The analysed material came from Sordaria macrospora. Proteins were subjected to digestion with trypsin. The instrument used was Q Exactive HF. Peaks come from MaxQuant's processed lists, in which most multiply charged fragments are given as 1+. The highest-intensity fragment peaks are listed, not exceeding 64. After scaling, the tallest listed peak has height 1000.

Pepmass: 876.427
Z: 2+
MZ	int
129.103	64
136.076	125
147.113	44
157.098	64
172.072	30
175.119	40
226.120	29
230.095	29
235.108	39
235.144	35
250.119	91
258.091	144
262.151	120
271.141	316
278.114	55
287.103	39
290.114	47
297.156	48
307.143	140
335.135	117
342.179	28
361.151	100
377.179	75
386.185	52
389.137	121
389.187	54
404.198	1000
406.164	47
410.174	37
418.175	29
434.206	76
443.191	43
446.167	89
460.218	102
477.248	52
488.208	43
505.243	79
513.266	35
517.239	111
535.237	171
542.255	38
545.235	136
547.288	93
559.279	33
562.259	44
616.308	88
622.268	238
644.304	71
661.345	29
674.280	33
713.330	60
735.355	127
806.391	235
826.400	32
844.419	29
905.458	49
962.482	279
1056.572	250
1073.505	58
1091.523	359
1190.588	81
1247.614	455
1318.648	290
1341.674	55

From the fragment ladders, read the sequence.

The uncharged mass of the precursor at m/z 876.427 (2+) is 1750.839 Da.

y series, reading in from the C-terminus, initial value water plus a proton (19.018):
y1 147.113: +128.095 = K
y2 307.143: +160.030 = C(+57.02)
y3 404.198: +97.055 = P
y4 535.237: +131.039 = M
y5 622.268: +87.031 = S
y6 735.355: +113.087 = L/I
y7 806.391: +71.036 = A
y8 905.458: +99.067 = V
y9 962.482: +57.024 = G
y10 1091.523: +129.041 = E
y11 1190.588: +99.065 = V
y12 1247.614: +57.026 = G
y13 1318.648: +71.034 = A
Last y ion to whole peptide (MH+): 433.20 = unidentified residues

b ions, from the N-terminus, starting at a proton (1.007):
b? 157.098: +156.091 = possibly R, or G + V (order not shown)
b? 271.141: +114.043 = N
b? 434.206: +163.065 = Y
b? 505.243: +71.037 = A
b? 562.259: +57.016 = G

Putting the steps together: <156.091>NYAGVEGVALSMPC[Carbamidomethyl]K. This is not a full sequence. Read L as L or I.

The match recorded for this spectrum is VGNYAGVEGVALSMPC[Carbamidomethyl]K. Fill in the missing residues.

- VG: calculated 156.090, observed 156.091
Peptide mass: 1750.838 Da (calculated).

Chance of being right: 0.99
Assignments:
y3+ 404.198
y12+ 1247.614
y10+ 1091.523
b3+ 271.141
y13+ 1318.648
y9+ 962.482
y5+ 622.268
y7+ 806.391
y4+ 535.237
internal PC[Carbamidomethyl] 258.091
y2+ 307.143
b6-NH3+ 545.235
y6+ 735.355
immonium Y 136.076
internal GNY 335.135
internal NY-CO 250.119
y11+ 1190.588
b5+ 505.243
b4+ 434.206
b7-NH3+ 644.304
b2+ 157.098
a2+ 129.103
y10-H2O+ 1073.505
internal NY 278.114
y3-H2O+ 386.185
a5+ 477.248
y8+ 905.458
y2-NH3+ 290.114
y1+ 147.113
b6+ 562.259
internal YA 235.108
internal GN 172.072
internal PC[Carbamidomethyl]-CO 230.095